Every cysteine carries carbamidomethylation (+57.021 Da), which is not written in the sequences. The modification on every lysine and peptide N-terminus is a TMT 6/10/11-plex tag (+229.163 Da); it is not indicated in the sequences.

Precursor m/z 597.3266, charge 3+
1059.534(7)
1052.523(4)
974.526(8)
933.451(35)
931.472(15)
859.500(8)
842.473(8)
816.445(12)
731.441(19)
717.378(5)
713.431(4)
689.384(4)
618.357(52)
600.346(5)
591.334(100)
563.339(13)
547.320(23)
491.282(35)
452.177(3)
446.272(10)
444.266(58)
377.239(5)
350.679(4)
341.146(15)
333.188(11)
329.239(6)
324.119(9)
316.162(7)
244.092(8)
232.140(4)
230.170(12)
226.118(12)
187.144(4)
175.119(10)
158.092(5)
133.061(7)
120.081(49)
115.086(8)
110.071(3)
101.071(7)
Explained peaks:
- 101.071: Q immonium
- 120.081: F immonium
- 158.092: y1-NH3
- 175.119: y1
- 226.118: internal PQ
- 230.170: intact tag
- 232.140: y2
- 244.092: internal QD
- 316.162: y3-NH3
- 329.239: b1
- 333.188: y3
- 341.146: internal PQD
- 444.266: b2
- 446.272: y4
- 547.320: y5
- 563.339: a3
- 591.334: b3
- 600.346: y6-H2O
- 618.357: y6
- 713.431: y7-H2O
- 731.441: y7
- 816.445: b5
- 842.473: y8-NH3
- 859.500: y8
- 931.472: b6
- 974.526: y9
- 1059.534: b7
Candidate: VDFPQDQLATLTGR 99%
Modified residues: only the fixed ones | Molecular formula: C76[13C]4H129N20[15N]O25 | Calculated monoisotopic mass: 1788.9573 Da | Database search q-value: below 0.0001 | Observed mass: 1788.958 Da | Stretches of unproven order: P4-Q5

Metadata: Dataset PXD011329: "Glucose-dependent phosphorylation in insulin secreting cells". The sample derives from Rattus norvegicus. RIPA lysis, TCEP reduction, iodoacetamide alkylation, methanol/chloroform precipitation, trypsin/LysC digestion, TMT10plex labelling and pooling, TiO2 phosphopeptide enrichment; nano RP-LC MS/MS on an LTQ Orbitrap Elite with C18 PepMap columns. Sample details: strain: INS-1E; material: cell lysate; medium: Krebs-Ringer bicarbonate HEPES buffer; multiplexed conditions: high glucose 16.7 mM and low glucose 2.5 mM at 5, 30 and 60 min. Peptides were generated by digestion with trypsin. Recorded on LTQ Orbitrap Elite.